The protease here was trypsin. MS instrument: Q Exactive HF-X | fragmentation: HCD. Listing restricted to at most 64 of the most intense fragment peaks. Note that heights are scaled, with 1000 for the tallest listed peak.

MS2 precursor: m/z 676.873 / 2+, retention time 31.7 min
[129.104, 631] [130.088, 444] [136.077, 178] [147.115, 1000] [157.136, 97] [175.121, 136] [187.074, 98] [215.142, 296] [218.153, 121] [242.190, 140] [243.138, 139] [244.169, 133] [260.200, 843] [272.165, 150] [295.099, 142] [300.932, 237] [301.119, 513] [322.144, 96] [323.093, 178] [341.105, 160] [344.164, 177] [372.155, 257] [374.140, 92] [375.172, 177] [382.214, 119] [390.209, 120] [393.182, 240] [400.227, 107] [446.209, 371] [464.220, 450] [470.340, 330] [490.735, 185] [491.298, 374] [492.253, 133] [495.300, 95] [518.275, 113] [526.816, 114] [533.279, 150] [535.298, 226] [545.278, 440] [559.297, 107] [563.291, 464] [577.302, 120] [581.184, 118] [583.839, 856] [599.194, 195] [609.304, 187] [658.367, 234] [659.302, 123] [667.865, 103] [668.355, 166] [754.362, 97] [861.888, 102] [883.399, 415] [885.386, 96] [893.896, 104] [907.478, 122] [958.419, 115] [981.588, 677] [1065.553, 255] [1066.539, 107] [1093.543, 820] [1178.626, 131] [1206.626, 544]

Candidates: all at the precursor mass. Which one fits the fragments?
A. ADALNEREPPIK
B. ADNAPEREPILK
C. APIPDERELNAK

Option B. The b and y ion matches total 6 for A, 14 for B and 4 for C.

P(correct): 99%
Marked peaks: y1 +K (147.115); y2 +L (260.200); y4 +PI (470.340); y8 (981.588); y8 2+ (491.298); y9 2+ +A (526.816); y10 2+ +N (583.839); b2 +AD (187.074); b3 +N (301.119); b4 +A (372.155); b7 +PER (754.362); b8 +E (883.399); b9 2+ +P (490.735); b10 +I (1093.543); b11 +L (1206.626); y1-H2O (129.104); y1-NH3 (130.088); y2-H2O (242.190); a4 (344.164); a10 (1065.553); a11 (1178.626); precursor-H2O 2+ (667.865); precursor-NH3 2+ (668.355); int PEREP (609.304)